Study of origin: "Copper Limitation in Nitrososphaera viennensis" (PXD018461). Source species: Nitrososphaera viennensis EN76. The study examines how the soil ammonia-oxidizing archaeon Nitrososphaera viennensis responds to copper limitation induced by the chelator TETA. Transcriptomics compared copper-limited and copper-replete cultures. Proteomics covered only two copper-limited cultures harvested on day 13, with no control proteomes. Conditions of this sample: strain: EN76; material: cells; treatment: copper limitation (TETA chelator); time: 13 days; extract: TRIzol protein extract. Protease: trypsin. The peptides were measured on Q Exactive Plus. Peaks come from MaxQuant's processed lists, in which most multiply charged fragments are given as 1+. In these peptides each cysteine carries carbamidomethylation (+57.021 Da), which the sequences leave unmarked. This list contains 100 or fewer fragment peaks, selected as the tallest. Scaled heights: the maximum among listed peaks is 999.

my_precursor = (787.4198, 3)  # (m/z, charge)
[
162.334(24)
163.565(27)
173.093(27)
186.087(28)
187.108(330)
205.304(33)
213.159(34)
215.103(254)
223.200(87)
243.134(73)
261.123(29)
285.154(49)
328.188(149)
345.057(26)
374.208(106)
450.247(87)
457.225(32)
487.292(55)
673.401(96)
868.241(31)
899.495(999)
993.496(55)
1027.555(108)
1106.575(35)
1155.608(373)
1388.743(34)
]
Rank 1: DVLEYPYILVGAGAPEGLLSQR
Posterior probability: 90%
Competing matches: -
Modified residues: none; Calculated monoisotopic mass: 2359.2424 Da; Error: -2.0 ppm; Explained intensity: 91%; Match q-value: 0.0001; Source protein: Archaeal thermosome subunit (ths2, A0A060HGQ0); Position in protein: 407-428; Organism: Nitrososphaera viennensis; Measured neutral mass: 2359.238 Da
Fragment ions: 186.087 internal-GAG, 187.108 a2, 213.159 internal-VL, 215.103 b2, 243.134 internal-LE, 261.123 internal-YP, 285.154 internal-VGAG, 328.188 b3, 374.208 internal-PYI, 450.247 y8²⁺, 457.225 b4, 487.292 internal-PYIL, 673.401 y6, 899.495 y8, 993.496 b8, 1027.555 y10, 1106.575 b9, 1155.608 y12